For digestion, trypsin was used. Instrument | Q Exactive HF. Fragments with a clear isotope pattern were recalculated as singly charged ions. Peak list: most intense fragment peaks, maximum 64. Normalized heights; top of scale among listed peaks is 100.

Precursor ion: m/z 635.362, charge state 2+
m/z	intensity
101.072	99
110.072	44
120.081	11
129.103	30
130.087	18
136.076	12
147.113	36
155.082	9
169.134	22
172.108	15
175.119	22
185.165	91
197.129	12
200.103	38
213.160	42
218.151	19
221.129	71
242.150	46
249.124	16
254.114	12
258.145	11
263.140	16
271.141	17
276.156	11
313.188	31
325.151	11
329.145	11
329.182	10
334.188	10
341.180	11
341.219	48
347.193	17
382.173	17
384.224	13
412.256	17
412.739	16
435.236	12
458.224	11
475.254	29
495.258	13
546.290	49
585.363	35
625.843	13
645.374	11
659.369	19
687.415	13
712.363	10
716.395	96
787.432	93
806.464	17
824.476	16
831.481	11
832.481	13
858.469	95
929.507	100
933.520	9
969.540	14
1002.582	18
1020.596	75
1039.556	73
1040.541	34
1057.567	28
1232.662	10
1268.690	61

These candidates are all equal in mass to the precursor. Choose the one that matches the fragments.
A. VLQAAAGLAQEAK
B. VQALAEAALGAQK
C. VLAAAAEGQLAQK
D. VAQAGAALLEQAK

Selected: A, VLQAAAGLAQEAK.

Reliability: 99%
Interpreted peaks: 101.072 is Imm-Q, 129.103 is y1-18, 130.087 is y1-17, 147.113 is y1, 172.108 is int QA-28, 185.165 is a2, 200.103 is int QA, 213.160 is b2, 218.151 is y2, 242.150 is int LQ, 271.141 is int QAA, 313.188 is int LQA, 329.145 is int AQE, 329.182 is y3-18, 341.219 is b3, 347.193 is y3, 384.224 is int LQAA, 412.256 is b4, 458.224 is y4-17, 475.254 is y4, 546.290 is y5, 659.369 is y6, 716.395 is y7, 787.432 is y8, 858.469 is y9, 929.507 is y10, 1039.556 is y11-18, 1040.541 is y11-17, 1057.567 is y11